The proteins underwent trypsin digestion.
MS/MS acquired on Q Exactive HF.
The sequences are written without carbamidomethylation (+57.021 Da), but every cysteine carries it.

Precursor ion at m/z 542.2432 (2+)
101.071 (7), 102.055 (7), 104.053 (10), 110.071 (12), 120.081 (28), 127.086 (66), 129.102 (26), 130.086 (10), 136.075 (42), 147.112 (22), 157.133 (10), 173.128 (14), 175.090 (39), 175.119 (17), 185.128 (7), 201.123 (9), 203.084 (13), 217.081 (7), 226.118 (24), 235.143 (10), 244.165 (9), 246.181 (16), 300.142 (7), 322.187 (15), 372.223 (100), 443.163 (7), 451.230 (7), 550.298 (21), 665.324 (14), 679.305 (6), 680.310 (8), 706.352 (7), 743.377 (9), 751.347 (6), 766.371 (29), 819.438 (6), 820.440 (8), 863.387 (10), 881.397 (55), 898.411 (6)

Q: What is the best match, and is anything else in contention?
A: AMDTDVEFR (prob. 99%)

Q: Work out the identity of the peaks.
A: 102.055 -> E immonium, 104.053 -> M immonium, 120.081 -> F immonium, 175.090 -> a2, 175.119 -> y1, 203.084 -> b2, 322.187 -> y2, 451.230 -> y3, 550.298 -> y4, 665.324 -> y5, 766.371 -> y6, 863.387 -> y7-H2O, 881.397 -> y7